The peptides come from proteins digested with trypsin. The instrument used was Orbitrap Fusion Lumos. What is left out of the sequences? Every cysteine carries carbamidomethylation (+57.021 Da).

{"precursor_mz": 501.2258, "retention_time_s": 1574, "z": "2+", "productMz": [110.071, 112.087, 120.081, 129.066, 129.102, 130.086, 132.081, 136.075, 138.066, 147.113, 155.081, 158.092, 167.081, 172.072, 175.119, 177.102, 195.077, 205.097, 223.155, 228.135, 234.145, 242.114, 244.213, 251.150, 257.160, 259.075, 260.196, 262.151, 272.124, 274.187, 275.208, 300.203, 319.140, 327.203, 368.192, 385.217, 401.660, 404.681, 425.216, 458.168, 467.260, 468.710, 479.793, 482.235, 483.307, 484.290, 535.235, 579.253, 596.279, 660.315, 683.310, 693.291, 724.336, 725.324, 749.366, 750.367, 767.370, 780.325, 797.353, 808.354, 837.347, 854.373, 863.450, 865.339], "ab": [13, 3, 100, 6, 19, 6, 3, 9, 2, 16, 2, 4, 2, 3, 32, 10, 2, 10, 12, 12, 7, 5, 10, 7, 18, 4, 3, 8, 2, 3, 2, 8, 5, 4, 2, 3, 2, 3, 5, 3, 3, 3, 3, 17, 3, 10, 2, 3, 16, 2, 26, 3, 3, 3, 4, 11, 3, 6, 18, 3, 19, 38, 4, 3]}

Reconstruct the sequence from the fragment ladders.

The precursor, m/z 501.2258 with charge state 2+, has neutral mass 1000.437 Da.

y ladder (C-terminus first), start = water + proton (19.018):
y1 175.119: +156.101 = R
y2 262.151: +87.032 = S
y3 425.216: +163.065 = Y
y4 482.235: +57.019 = G
y5 596.279: +114.044 = N
y6 683.310: +87.031 = S
y7 797.353: +114.043 = N
y8 854.373: +57.020 = G
Delta mass, final y ion to intact peptide (MH+): 147.07 = F

Here is the b series, read from the N-terminus and starting from a proton (1.007):
b2 205.097: +204.090 = perhaps F + G (order unknown)
b3 319.140: +114.043 = N

Match = FGNSNGYSR, mass (calc.) = 1000.436 Da.

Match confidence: 99%
Matched peaks:
immonium R-NH3	112.09
immonium F	120.08
immonium Y	136.08
y1-NH3	158.09
internal GN	172.07
y1	175.12
a2	177.10
b2	205.10
y2	262.15
b3	319.14
y3	425.22
y4	482.24
y5-NH3	579.25
y5	596.28
y6	683.31
y7-NH3	780.33
y7	797.35
y8-NH3	837.35
y8	854.37